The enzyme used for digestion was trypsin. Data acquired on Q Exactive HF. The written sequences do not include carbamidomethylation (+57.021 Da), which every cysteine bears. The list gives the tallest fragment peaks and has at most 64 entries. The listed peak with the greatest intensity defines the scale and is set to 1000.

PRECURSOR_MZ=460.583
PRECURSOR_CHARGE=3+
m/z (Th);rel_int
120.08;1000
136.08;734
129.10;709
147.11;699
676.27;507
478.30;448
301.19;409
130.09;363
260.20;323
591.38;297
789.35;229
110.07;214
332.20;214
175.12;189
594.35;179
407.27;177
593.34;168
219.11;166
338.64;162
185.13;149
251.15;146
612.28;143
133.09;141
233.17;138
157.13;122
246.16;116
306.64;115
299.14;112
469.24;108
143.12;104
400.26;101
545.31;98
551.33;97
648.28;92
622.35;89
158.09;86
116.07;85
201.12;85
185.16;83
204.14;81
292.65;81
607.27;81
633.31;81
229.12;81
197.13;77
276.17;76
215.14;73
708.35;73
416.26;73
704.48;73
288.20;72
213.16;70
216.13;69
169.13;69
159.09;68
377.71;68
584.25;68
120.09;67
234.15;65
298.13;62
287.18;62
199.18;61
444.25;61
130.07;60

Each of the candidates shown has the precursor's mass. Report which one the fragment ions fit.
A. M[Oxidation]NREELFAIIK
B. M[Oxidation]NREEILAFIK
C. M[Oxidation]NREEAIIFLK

It is B, M[Oxidation]NREEILAFIK.

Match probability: 99%
Annotated peaks:
- 147.11: y(1)
- 260.20: y(2)
- 407.27: y(3)
- 204.14: y(3)^2
- 478.30: y(4)
- 591.38: y(5)
- 704.48: y(6)
- 676.27: b(5)
- 338.64: b(5)^2
- 789.35: b(6)
- 129.10: y(1)-H2O
- 130.09: y(1)-NH3
- 612.28: b(5)-CH4SO
- 648.28: a(5)
- 332.20: int LAF
- 120.08: imm(F)